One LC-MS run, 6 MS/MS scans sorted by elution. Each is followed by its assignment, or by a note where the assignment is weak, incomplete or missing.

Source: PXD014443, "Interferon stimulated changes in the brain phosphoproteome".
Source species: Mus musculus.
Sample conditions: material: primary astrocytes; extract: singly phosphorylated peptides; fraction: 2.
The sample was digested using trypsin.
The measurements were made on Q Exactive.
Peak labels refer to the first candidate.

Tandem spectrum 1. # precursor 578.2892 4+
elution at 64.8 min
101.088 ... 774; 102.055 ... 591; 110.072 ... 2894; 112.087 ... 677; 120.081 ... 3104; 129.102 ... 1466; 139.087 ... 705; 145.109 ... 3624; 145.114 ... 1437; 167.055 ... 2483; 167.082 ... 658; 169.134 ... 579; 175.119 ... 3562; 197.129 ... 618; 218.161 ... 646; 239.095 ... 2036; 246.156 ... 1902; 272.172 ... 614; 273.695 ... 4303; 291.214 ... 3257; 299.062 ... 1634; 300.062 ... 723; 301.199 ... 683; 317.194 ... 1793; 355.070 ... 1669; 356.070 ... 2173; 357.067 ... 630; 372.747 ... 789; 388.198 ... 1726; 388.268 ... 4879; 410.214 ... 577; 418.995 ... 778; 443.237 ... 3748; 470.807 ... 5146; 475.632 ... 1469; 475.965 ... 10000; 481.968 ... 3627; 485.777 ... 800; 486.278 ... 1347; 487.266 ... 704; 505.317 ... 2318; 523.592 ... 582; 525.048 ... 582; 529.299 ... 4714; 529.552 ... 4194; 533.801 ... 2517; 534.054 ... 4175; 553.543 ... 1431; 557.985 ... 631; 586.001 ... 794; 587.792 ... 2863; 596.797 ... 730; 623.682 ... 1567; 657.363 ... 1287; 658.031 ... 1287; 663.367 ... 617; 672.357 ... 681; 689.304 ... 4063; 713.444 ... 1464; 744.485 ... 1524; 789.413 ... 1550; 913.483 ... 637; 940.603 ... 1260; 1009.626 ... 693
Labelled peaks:
| m/z | ion |
|---|---|
| 291.214 | y1 +K[iTRAQ4plex] |
| 388.268 | y2 +P |
| 744.485 | y5 +ISR |
| 372.747 | y5++ |
| 940.603 | y7 +PV |
| 470.807 | y7++ |
| 246.156 | b1 +[iTRAQ4plex]-T |
| 1009.626 | y8-H3PO4 |
| 505.317 | y8-H3PO4++ |
| 713.444 | y11-H3PO4++ |
| 443.237 | b3-H3PO4 |
| 218.161 | a1 |
| 553.543 | p-H3PO4++++ |
| 112.087 | immonium R-NH3 |
| 145.109 | intact tag |
Hits:
#1 [iTRAQ4plex]-TNT[Phospho]MNGSK[iTRAQ4plex]S[Phospho]PVISRPK[iTRAQ4plex] as its M+1 isotope [toss-up, 45%]
#2 [iTRAQ4plex]-TNT[Phospho]MN[Deamidated]GS[Phospho]K[iTRAQ4plex]SPVISRPK[iTRAQ4plex] [long shot, 35%]

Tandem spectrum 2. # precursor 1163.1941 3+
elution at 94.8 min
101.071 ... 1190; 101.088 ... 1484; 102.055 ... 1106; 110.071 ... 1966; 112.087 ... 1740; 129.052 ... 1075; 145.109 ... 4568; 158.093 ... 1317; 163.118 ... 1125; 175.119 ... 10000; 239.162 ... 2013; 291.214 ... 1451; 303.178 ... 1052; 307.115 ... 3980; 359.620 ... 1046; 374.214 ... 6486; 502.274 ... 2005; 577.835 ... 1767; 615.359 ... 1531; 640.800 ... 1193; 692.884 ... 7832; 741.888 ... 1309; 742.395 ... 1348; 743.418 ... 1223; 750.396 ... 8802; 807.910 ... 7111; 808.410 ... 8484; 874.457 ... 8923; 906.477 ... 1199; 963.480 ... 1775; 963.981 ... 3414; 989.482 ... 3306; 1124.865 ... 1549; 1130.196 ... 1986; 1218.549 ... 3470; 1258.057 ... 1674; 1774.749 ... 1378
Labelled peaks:
| m/z | ion |
|---|---|
| 175.119 | y1 +R |
| 303.178 | y2 +Q |
| 502.274 | y4 +QA |
| 615.359 | y5 +L |
| 743.418 | y6 +Q |
| 874.457 | y7 +M |
| 989.482 | y8 +D |
| 1218.549 | y10 +ND |
| 374.214 | b2 +[iTRAQ4plex]-TQ |
| 692.884 | b9++ |
| 750.396 | b10++ +D |
| 807.910 | b11++ +D |
| 158.093 | y1-NH3 |
| 577.835 | b7-H2O++ |
| 741.888 | b10-NH3++ |
| 963.480 | b14-H3PO4++ |
| 101.071 | immonium Q |
| 102.055 | immonium E |
| 112.087 | immonium R-NH3 |
| 145.109 | intact tag |
| 742.395 | b10-NH3++ iso1 |
| 808.410 | b11++ iso1 |
| 963.981 | b14-H3PO4++ iso1 |
Hits:
#1 [iTRAQ4plex]-TQWK[iTRAQ4plex]RPSPDDDLT[Phospho]DEDNDDMQLQAQR as its M+2 isotope [very likely, 95%]
#2 [iTRAQ4plex]-TQWK[iTRAQ4plex]RPSPDDDLT[Phospho]DEDN[Deamidated]DDMQLQAQR as its M+1 isotope [long shot, 5%]
The extra dalton could be deamidation or an isotope peak.

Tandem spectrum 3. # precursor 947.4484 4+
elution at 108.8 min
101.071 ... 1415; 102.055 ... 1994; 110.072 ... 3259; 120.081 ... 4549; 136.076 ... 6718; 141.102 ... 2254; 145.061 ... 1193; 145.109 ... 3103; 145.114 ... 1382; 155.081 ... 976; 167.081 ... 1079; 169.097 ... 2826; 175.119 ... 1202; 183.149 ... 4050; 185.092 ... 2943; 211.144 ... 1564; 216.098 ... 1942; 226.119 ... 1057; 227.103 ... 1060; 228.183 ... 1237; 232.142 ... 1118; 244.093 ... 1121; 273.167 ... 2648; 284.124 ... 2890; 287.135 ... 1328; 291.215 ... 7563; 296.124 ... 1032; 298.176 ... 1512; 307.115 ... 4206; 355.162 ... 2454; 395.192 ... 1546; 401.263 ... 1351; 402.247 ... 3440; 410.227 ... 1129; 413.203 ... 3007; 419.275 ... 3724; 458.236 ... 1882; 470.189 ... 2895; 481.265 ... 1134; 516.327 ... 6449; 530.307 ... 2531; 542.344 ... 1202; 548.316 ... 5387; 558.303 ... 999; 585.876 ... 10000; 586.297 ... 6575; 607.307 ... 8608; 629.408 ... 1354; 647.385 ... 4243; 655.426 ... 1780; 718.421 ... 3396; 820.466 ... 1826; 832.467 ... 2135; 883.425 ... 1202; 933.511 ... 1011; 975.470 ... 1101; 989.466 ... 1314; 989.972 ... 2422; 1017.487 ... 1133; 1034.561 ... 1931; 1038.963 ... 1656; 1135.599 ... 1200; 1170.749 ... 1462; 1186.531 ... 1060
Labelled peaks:
| m/z | ion |
|---|---|
| 291.215 | y1 +K[iTRAQ4plex] |
| 419.275 | y2 +Q |
| 548.316 | y3 +E |
| 647.385 | y4 +V |
| 718.421 | y5 +A |
| 832.467 | y6 +N |
| 933.511 | y7 +T |
| 1034.561 | y8 +T |
| 1135.599 | y9 +T |
| 273.167 | b1 +[iTRAQ4plex]-Q |
| 410.227 | b2 +H |
| 481.265 | b3 +A |
| 401.263 | y2-H2O |
| 402.247 | y2-NH3 |
| 530.307 | y3-H2O |
| 607.307 | b5-H3PO4 |
| 1017.487 | b9-H3PO4 |
| 989.466 | b18-H3PO4++ |
| 141.102 | int(PA-CO) |
| 145.061 | int(SG) |
| 169.097 | int(PA) |
| 183.149 | int(PI-CO) |
| 211.144 | int(PI) |
| 216.098 | int(TN) |
| 287.135 | int(TNA) |
| 298.176 | int(PIS) |
| 413.203 | int(PISD) |
| 101.071 | immonium Q |
| 102.055 | immonium E |
| 110.072 | immonium H |
| 120.081 | immonium F |
| 136.076 | immonium Y |
| 145.109 | intact tag |
| 989.972 | b18-H3PO4++ iso1 |
Hits:
#1 [iTRAQ4plex]-QHAGS[Phospho]PPTDM[Oxidation]RPAPTSGFPISDYTTTNAVEQK[iTRAQ4plex] as its M+1 isotope [very likely, 85%]

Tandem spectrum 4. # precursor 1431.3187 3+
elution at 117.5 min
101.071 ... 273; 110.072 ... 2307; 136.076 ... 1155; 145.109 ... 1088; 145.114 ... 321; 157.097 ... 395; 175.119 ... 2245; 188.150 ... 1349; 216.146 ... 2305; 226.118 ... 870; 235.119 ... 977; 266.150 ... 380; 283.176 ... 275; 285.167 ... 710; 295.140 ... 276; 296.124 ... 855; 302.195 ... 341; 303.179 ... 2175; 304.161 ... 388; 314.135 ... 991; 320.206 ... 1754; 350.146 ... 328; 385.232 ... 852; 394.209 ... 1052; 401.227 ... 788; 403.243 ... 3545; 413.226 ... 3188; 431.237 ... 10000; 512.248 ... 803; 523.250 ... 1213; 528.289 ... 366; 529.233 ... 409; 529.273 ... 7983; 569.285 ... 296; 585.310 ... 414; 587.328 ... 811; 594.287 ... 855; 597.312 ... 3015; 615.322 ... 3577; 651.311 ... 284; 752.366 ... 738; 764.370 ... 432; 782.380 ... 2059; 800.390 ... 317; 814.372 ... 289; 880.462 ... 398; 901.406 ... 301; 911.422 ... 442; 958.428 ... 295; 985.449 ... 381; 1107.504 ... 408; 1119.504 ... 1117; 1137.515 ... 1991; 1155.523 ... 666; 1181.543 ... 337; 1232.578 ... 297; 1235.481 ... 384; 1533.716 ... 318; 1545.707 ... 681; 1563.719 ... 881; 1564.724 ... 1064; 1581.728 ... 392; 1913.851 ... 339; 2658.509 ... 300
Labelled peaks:
| m/z | ion |
|---|---|
| 175.119 | y1 +R |
| 304.161 | y2 +E |
| 529.273 | y4 +PQ |
| 1235.481 | y10 |
| 216.146 | b1 +[iTRAQ4plex]-A |
| 303.179 | b2 +S |
| 431.237 | b3 +Q |
| 528.289 | b4 +P |
| 615.322 | b5 +S |
| 880.462 | b8 +PPA |
| 512.248 | y4-NH3 |
| 782.380 | y7-H3PO4 |
| 911.422 | y8-H3PO4 |
| 1137.515 | y10-H3PO4 |
| 1563.719 | y14-H3PO4 |
| 285.167 | b2-H2O |
| 413.226 | b3-H2O |
| 597.312 | b5-H2O |
| 188.150 | a1 |
| 403.243 | a3 |
| 587.328 | a5 |
| 226.118 | int(QP) |
| 235.119 | int(HP) |
| 266.150 | int(PPA) |
| 296.124 | int(TPD-H2O) |
| 314.135 | int(TPD) |
| 350.146 | int(PDH) |
| 394.209 | int(PPAQ) |
| 523.250 | int(PPAQE) |
| 594.287 | int(PPAQEA) |
| 101.071 | immonium Q |
| 110.072 | immonium H |
| 136.076 | immonium Y |
| 145.109 | intact tag |
| 1564.724 | y14-H3PO4 iso1 |
Hits:
#1 [iTRAQ4plex]-ASQPSPPAQEAGYSTLAQSYTPDHPSELPEEPSS[Phospho]PQER as its M+2 isotope [long shot, 25%]
#2 [iTRAQ4plex]-ASQPSPPAQEAGYSTLAQSYT[Phospho]PDHPSELPEEPSSPQER as its M+2 isotope [long shot, 20%]
#3 [iTRAQ4plex]-ASQPSPPAQEAGYSTLAQS[Phospho]YTPDHPSELPEEPSSPQER as its M+2 isotope [long shot, 15%]
#4 [iTRAQ4plex]-ASQPSPPAQEAGYS[Phospho]TLAQSYTPDHPSELPEEPSSPQER as its M+2 isotope [long shot, 10%]
Too few site-determining ions to place the modification firmly.

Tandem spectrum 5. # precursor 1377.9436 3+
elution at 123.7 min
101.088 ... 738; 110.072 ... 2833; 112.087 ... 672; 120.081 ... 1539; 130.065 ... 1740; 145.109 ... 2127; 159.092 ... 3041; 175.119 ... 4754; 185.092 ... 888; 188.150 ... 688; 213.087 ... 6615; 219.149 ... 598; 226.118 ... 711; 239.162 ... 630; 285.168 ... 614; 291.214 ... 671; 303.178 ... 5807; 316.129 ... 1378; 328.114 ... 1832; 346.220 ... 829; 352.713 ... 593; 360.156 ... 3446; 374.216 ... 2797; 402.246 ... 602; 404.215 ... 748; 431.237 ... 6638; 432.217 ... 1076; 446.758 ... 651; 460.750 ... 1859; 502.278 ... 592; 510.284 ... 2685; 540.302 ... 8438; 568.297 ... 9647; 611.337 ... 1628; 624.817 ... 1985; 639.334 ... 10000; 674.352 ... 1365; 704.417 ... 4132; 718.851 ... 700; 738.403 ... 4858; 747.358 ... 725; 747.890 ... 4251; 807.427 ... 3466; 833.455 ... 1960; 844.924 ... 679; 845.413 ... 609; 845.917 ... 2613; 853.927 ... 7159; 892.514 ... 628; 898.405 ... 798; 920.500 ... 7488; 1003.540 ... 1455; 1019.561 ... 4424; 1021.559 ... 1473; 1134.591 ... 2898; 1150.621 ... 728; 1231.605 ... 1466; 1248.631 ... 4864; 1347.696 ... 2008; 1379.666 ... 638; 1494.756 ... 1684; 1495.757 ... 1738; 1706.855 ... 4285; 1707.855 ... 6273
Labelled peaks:
| m/z | ion |
|---|---|
| 175.119 | y1 +R |
| 432.217 | y3 +EQ |
| 704.417 | y4 +K[iTRAQ4plex] |
| 352.713 | y4++ |
| 833.455 | y5 +E |
| 920.500 | y6 +S |
| 460.750 | y6++ |
| 1019.561 | y7 +V |
| 510.284 | y7++ |
| 1134.591 | y8 +D |
| 1248.631 | y9 +N |
| 624.817 | y9++ |
| 1347.696 | y10 +V |
| 674.352 | y10++ |
| 1494.756 | y11 +F |
| 747.890 | y11++ |
| 1706.855 | y13 +PD |
| 853.927 | y13++ |
| 303.178 | b2 +[iTRAQ4plex]-AS |
| 374.216 | b3 +A |
| 431.237 | b4 +G |
| 568.297 | b5 +H |
| 639.334 | b6 +A |
| 738.403 | b7 +V |
| 1231.605 | y9-NH3 |
| 844.924 | y13-H2O++ |
| 845.413 | y13-NH3++ |
| 285.168 | b2-H2O |
| 807.427 | b8-H3PO4 |
| 404.215 | b8-H3PO4++ |
| 1021.559 | b10-H3PO4 |
| 1379.666 | b13-H3PO4 |
| 718.851 | b14-H3PO4++ |
| 747.358 | b15-H3PO4++ |
| 188.150 | a1 |
| 346.220 | a3 |
| 540.302 | a5 |
| 611.337 | a6 |
| 185.092 | int(DP-CO) |
| 213.087 | int(DP) |
| 316.129 | int(WE) |
| 328.114 | int(DPD) |
| 360.156 | int(PDF) |
| 402.246 | int(EK[iTRAQ4plex]) |
| 110.072 | immonium H |
| 112.087 | immonium R-NH3 |
| 120.081 | immonium F |
| 159.092 | immonium W |
| 145.109 | intact tag |
| 845.917 | y13-NH3++ iso1 |
| 1495.757 | y11 iso1 |
| 1707.855 | y13 iso1 |
Hits:
#1 [iTRAQ4plex]-ASAGHAVS[Phospho]ITQDDGGADDWETDPDFVNDVSEK[iTRAQ4plex]EQR as its M+2 isotope [very likely, 90%]
#2 [iTRAQ4plex]-ASAGHAVSIT[Phospho]QDDGGADDWETDPDFVNDVSEK[iTRAQ4plex]EQR as its M+2 isotope [long shot, 5%]
Too few site-determining ions to place the modification firmly.

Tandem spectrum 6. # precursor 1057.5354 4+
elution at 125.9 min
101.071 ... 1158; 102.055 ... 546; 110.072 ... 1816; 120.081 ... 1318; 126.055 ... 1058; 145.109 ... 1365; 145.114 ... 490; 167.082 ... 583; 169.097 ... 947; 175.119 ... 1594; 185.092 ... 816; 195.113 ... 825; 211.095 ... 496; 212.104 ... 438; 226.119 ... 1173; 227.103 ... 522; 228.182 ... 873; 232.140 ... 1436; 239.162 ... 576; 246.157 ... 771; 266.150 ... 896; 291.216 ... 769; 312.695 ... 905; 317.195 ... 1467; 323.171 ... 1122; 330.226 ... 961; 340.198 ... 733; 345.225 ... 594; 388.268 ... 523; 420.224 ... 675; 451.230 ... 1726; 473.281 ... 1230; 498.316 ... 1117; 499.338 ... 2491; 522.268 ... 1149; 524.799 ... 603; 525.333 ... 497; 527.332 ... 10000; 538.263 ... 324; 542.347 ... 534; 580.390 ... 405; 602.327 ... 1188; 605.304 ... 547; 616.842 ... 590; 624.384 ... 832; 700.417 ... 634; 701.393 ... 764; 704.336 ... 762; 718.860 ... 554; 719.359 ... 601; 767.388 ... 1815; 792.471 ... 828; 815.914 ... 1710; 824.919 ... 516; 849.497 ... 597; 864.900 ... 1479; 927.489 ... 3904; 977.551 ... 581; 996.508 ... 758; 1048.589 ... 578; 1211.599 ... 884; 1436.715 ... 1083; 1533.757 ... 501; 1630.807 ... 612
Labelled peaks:
| m/z | ion |
|---|---|
| 175.119 | y1 +R |
| 232.140 | y2 +G |
| 345.225 | y3 +L |
| 473.281 | y4 +Q |
| 602.327 | y5 +E |
| 701.393 | y6 +V |
| 927.489 | y8 +PE |
| 864.900 | y15++ |
| 246.157 | b1 +[iTRAQ4plex]-T |
| 317.195 | b2 +A |
| 527.332 | b4 +PL |
| 624.384 | b5 +P |
| 792.471 | b7 +PA |
| 849.497 | b8 +G |
| 977.551 | b9 +Q |
| 1048.589 | b10 +A |
| 996.508 | y9-H3PO4 |
| 1211.599 | y11-H3PO4 |
| 1436.715 | y13-H3PO4 |
| 718.860 | y13-H3PO4++ |
| 1533.757 | y14-H3PO4 |
| 767.388 | y14-H3PO4++ |
| 1630.807 | y15-H3PO4 |
| 815.914 | y15-H3PO4++ |
| 499.338 | a4 |
| 169.097 | int(AP) |
| 195.113 | int(PP) |
| 226.119 | int(PQ) |
| 227.103 | int(PE) |
| 266.150 | int(PPA) |
| 323.171 | int(PPQ) |
| 330.226 | int(GK[iTRAQ4plex]) |
| 420.224 | int(PPPQ) |
| 451.230 | int(PPAGQ) |
| 498.316 | int(GK[iTRAQ4plex]PA) |
| 522.268 | int(PPAGQA) |
| 538.263 | int(PPQSQ) |
| 101.071 | immonium Q |
| 102.055 | immonium E |
| 120.081 | immonium F |
| 145.109 | intact tag |
| 719.359 | y13-H3PO4++ iso1 |
Hits:
#1 [iTRAQ4plex]-TAPLPPAGQATTFQM[Oxidation]TLNGK[iTRAQ4plex]PAPPPQSQS[Phospho]PEVEQLGR as its M+1 isotope [very likely, 95%]